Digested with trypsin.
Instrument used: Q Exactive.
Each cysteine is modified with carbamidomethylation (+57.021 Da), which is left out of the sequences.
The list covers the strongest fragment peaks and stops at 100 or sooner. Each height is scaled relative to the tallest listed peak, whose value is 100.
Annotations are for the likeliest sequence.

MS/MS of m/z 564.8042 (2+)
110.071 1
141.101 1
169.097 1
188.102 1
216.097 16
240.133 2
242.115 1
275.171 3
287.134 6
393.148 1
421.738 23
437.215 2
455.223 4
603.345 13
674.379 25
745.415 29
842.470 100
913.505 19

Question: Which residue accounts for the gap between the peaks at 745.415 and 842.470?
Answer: Subtraction gives 97.055, which matches the residue mass of proline (P) (97.053).

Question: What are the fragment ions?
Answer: {"275.171": "y2 +QK", "603.345": "y6", "674.379": "y7 +A", "745.415": "y8 +A", "842.470": "y9 +P", "421.738": "y9²⁺", "913.505": "y10 +A", "216.097": "b2 +TN", "287.134": "b3 +A", "455.223": "b5 +PA", "437.215": "b5-H2O", "188.102": "a2", "141.101": "internal AP-CO", "169.097": "internal AP", "240.133": "internal APA"}

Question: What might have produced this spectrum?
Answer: TNAPAAGSAIQK (99%)

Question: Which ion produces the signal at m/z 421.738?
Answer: The identity of the m/z 421.738 peak is y9²⁺: the last 9 residues (PAAGSAIQK), charge 2+.

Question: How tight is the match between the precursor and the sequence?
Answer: With a calculated m/z of 564.8040, the error comes to +0.3 ppm.

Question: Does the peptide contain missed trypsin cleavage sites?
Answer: Missed cleavages: none.